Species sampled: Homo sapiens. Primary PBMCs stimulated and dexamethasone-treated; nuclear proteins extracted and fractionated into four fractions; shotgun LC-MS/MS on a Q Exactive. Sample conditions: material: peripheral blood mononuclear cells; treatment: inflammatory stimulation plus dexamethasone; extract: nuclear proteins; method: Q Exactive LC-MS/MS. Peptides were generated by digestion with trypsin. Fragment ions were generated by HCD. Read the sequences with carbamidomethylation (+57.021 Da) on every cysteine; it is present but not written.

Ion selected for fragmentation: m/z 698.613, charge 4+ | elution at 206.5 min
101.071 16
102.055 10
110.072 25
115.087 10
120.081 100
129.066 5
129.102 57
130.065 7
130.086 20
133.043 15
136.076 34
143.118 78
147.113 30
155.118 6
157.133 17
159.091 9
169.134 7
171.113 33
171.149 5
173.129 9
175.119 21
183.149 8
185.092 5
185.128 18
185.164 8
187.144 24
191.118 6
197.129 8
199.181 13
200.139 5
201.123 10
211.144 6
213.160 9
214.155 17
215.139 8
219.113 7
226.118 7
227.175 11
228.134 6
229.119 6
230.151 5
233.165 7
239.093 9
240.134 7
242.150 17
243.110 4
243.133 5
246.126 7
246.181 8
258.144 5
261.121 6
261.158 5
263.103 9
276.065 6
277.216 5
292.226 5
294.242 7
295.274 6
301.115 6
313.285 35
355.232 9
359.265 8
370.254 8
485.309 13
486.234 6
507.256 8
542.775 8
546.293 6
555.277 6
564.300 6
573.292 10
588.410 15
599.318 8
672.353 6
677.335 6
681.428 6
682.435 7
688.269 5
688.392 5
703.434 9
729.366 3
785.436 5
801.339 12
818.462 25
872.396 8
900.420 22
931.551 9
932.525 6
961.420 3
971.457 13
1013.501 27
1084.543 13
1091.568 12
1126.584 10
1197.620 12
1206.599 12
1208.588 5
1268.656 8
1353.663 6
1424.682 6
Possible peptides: {"VAN(+0.98)GQYSHLVLLAAFDCIDDTKLVK": 0.85, "VANGQ(+0.98)YSHLVLLAAFDCIDDTKLVK": 0.10}
Monoisotopic mass: 2790.4262 Da
Bonds covered: 12 of 24
Protein match: Pumilio homolog 3 (PUM3, Q15397)
Order taken from the database: V1-A2, N3-L9, V10-A14, T21-K22
Assigned peaks for the first candidate: 101.071 is Q immonium | 110.072 is H immonium | 120.081 is F immonium | 129.102 is y1-H2O | 130.086 is y1-NH3 | 133.043 is C(cam) immonium | 136.076 is Y immonium | 143.118 is a2 | 147.113 is y1 | 171.113 is b2 | 246.181 is y2 | 258.144 is a3 | 301.115 is internal-N(+0.98)GQ | 359.265 is y3 | 486.234 is b9++ | 546.293 is y9++ | 588.410 is y5 | 677.335 is y11++ | 703.434 is y6 | 818.462 is y7 | 931.551 is y8 | 971.457 is b9 | 1091.568 is y9 | 1206.599 is y10 | 1208.588 is b22-NH3++ | 1353.663 is y11